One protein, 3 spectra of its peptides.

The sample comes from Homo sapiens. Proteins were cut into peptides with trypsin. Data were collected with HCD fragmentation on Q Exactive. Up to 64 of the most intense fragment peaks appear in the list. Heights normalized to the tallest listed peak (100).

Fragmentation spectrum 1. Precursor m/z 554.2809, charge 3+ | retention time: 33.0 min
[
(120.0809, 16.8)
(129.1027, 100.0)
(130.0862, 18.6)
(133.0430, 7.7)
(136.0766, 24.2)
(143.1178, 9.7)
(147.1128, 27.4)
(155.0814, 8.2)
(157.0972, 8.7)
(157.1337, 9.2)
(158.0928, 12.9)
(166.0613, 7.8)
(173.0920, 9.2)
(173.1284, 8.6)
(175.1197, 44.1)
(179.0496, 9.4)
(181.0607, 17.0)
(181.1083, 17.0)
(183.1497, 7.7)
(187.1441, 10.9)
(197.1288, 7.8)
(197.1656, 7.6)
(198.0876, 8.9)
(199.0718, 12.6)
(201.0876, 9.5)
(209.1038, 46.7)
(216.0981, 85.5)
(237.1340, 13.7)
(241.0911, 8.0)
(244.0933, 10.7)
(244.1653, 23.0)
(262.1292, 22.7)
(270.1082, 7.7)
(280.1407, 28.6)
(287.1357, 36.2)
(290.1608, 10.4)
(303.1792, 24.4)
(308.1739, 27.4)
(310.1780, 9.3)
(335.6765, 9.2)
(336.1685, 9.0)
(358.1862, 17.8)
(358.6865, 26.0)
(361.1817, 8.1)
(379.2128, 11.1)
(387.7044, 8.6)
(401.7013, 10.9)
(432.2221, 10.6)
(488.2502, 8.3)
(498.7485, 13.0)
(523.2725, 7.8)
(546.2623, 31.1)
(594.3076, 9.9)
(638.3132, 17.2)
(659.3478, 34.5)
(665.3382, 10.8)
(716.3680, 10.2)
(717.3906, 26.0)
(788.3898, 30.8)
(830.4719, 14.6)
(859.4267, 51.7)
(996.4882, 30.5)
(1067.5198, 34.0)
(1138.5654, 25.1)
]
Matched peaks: y1-NH3 = 158.0928 | int AE-CO = 173.0920 | y1 = 175.1197 | int HA-CO = 181.1083 | b2-H2O = 198.0876 | b2-NH3 = 199.0718 | int AE = 201.0876 | int HA = 209.1038 | b2 = 216.0981 | int VH = 237.1340 | int NE = 244.0933 | b3-NH3 = 270.1082 | int HAA = 280.1407 | b3 = 287.1357 | y3 = 303.1792 | int AVH = 308.1739 | int AVHA = 379.2128 | b8++ = 401.7013 | y4 = 432.2221 | y9++ = 498.7485 | y5 = 546.2623 | b6 = 594.3076 | y12++ = 638.3132 | y6 = 659.3478 | b7 = 665.3382 | y7 = 788.3898 | y8 = 859.4267 | y9 = 996.4882 | y10 = 1067.5198 | y11 = 1138.5654
Best candidate: SQAVHAAHAEINEAGR
P(correct): 99%

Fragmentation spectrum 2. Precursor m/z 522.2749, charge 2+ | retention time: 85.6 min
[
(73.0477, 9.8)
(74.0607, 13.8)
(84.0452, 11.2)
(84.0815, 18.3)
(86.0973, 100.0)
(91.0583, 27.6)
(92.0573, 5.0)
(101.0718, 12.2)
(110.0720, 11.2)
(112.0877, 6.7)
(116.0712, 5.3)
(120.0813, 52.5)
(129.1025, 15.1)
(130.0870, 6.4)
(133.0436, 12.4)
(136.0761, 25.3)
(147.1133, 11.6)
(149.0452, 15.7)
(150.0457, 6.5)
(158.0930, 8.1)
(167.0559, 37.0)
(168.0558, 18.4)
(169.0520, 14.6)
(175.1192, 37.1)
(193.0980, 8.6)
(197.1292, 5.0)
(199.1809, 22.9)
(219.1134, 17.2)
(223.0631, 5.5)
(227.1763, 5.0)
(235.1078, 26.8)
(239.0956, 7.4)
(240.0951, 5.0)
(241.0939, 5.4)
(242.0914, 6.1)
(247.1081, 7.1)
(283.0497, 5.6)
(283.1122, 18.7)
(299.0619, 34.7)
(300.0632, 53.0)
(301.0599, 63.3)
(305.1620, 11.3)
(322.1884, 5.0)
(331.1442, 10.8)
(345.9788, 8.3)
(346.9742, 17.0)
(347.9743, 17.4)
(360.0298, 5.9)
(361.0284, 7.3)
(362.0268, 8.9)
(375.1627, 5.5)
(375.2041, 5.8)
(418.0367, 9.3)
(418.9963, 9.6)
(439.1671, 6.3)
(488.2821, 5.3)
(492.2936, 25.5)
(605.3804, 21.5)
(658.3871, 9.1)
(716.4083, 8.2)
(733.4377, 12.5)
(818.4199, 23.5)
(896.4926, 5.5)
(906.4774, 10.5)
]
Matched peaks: Imm-Q-NH3 = 84.0452 | Imm-L/I = 86.0973 | Imm-Q = 101.0718 | Imm-R-NH3 = 112.0877 | Imm-F = 120.0813 | Imm-Y = 136.0761 | y1-NH3 = 158.0930 | y1 = 175.1192 | b2-CH4SO = 247.1081 | a2 = 283.1122 | y2-NH3 = 305.1620 | y2 = 322.1884 | b3 = 439.1671 | y4 = 492.2936 | y5 = 605.3804 | y6-NH3 = 716.4083 | y6 = 733.4377 | y7 = 896.4926
Best candidate: M[+15.9949]YQIGLFR
P(correct): 99%

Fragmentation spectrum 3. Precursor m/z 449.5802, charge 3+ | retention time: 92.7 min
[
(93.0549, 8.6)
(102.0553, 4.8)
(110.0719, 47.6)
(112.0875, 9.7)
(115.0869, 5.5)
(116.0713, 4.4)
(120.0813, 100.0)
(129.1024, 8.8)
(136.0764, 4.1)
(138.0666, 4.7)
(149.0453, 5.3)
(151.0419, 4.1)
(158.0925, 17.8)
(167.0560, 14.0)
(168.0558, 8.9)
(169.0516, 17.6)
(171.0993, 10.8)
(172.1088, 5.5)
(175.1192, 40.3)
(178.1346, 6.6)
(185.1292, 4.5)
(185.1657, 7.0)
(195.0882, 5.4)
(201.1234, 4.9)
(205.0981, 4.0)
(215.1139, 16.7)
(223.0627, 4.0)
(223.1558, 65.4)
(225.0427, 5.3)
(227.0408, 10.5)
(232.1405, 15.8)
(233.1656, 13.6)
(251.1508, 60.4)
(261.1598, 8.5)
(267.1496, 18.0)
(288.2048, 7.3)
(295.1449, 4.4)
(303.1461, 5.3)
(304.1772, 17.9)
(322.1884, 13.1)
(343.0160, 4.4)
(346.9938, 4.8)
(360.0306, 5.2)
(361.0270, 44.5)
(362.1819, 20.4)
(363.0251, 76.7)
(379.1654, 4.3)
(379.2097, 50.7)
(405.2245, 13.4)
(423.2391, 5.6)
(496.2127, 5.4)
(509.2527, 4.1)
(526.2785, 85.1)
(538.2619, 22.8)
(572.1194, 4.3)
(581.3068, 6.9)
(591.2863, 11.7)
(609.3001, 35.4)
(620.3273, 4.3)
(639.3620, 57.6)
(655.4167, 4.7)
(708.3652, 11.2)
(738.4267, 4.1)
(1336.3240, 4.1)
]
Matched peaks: Imm-H = 110.0719 | Imm-R-NH3 = 112.0875 | Imm-F = 120.0813 | y1-NH3 = 158.0925 | y1 = 175.1192 | int IA = 185.1292 | int FG = 205.0981 | y2-NH3 = 215.1139 | a2 = 223.1558 | y2 = 232.1405 | int LF-CO = 233.1656 | b2 = 251.1508 | int LF = 261.1598 | int FF-CO = 267.1496 | int FF = 295.1449 | b3-H2O = 304.1772 | b3 = 322.1884 | y3-NH3 = 362.1819 | y3 = 379.2097 | b4-H2O = 405.2245 | b4 = 423.2391 | y4-NH3 = 509.2527 | y4 = 526.2785 | b5 = 538.2619 | a6 = 581.3068 | b6-H2O = 591.2863 | b6 = 609.3001 | y5 = 639.3620 | b7 = 708.3652 | y6 = 738.4267
Best candidate: HIATN[+0.9840]AVLFFGR
P(correct): 99%

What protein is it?
Ovalbumin (SERPINB14, P01012, Gallus gallus).

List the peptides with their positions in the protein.
MYQIGLFR (212-219), SQAVHAAHAEINEAGR (325-340), HIATNAVLFFGR (371-382).

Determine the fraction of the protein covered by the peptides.
They cover 9% of the protein, 36 of its 386 residues.